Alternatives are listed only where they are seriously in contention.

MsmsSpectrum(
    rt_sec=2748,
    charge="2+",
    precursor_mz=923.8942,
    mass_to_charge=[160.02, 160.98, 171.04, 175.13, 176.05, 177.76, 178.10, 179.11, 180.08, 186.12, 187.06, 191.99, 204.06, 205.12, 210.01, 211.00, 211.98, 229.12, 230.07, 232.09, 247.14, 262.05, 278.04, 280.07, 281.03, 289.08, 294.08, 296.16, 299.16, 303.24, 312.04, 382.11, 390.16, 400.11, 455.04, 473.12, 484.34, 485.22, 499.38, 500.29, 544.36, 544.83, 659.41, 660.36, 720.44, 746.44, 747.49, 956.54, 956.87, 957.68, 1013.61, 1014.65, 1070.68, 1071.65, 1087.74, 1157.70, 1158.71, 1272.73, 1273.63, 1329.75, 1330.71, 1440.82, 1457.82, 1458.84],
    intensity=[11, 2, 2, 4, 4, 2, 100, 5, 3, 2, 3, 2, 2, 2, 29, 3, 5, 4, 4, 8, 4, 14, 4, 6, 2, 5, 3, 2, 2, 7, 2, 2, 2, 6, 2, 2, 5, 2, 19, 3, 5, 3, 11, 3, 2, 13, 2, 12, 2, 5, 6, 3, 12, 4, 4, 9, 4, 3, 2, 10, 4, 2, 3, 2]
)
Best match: (+43.01)-DAC(+57.02)QGDSGGPLSC(+57.02)PVAGR
Probability: 0.80
Measured neutral mass: 1845.774 Da
Marked peaks:
* 175.13 = y1
* 230.07 = b2
* 232.09 = y2
* 303.24 = y3
* 390.16 = b3
* 499.38 = y5
* 659.41 = y6
* 660.36 = y6 isotope
* 746.44 = y7
* 747.49 = y7 isotope
* 956.54 = y9
* 1013.61 = y10
* 1014.65 = y10 isotope
* 1070.68 = y11
* 1071.65 = y11 isotope
* 1157.70 = y12
* 1158.71 = y12 isotope
* 1272.73 = y13
* 1273.63 = y13 isotope
* 1329.75 = y14
* 1330.71 = y14 isotope
* 1440.82 = y15-NH3
* 1457.82 = y15
* 1458.84 = y15 isotope

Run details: Digest: trypsin. Dissociation method: HCD. Fragment tolerance: 0.5 m/z.